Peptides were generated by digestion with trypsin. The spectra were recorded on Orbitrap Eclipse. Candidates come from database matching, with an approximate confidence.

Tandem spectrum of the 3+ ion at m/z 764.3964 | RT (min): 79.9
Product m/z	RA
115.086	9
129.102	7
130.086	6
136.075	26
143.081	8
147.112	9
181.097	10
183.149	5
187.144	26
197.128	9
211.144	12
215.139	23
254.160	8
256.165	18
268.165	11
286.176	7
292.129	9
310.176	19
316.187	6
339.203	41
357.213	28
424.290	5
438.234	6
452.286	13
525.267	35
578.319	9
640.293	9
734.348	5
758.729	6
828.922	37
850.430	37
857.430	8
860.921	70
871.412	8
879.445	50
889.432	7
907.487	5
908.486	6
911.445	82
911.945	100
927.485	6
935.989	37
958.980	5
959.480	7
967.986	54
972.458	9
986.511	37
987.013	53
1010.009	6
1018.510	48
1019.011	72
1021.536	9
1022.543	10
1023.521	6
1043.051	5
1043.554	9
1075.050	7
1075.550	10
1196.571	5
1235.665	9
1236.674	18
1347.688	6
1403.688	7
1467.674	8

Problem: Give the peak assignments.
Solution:
- 911.95: y16++ M+1
- 911.45: y16++
- 1019.01: y18++ M+1
- 860.92: y15++
- 967.99: y17++
- 987.01: y18-CH4SO++ M+1
- 879.45: y16-CH4SO++
- 1018.51: y18++
- 339.20: b4-H2O
- 986.51: y18-CH4SO++
- 935.99: y17-CH4SO++
- 828.92: y15-CH4SO++
- 850.43: y8
- 525.27: y5
- 357.21: b4
- 136.08: imm. Y
- 187.14: int. LT-CO
- 215.14: int. LT
- 310.18: y2
- 256.17: b3
- 452.29: b5-H2O
- 211.14: int. PL
- 268.17: int. ALT-H2O
- 1075.55: y19++ M+1
- 197.13: int. LT-H2O
- 1043.55: y19-CH4SO++ M+1
- 115.09: a2
- 147.11: y1
- 292.13: int. GAY
- 640.29: y6
- 143.08: b2
- 254.16: int. PR
- 1467.67: y13
- 959.48: y17-NH3++
- 129.10: y1-H2O
- 1403.69: y13-CH4SO
- 1075.05: y19++
- 286.18: int. ALT
- 130.09: y1-NH3
- 438.23: y4
- 927.49: b17++
- 316.19: int. TIT
- 1043.05: y19-CH4SO++
- 183.15: int. PL-CO
- 734.35: y13++
- 958.98: y17-H2O++

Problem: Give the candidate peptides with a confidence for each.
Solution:
1. AALTITPRPPEFM(ox)PLDSGAYK 99%

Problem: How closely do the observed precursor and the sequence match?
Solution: The m/z should be 764.3962 in theory, so the error is +0.3 ppm.

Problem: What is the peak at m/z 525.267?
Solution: m/z 525.267 is labelled y5, which refers to the last 5 residues (SGAYK), charge 1+.

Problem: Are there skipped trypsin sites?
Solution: None were missed.

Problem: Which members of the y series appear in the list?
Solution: y1, y2, y4, y5, y6, y8, y13, y15, y16, y17, y18 and y19.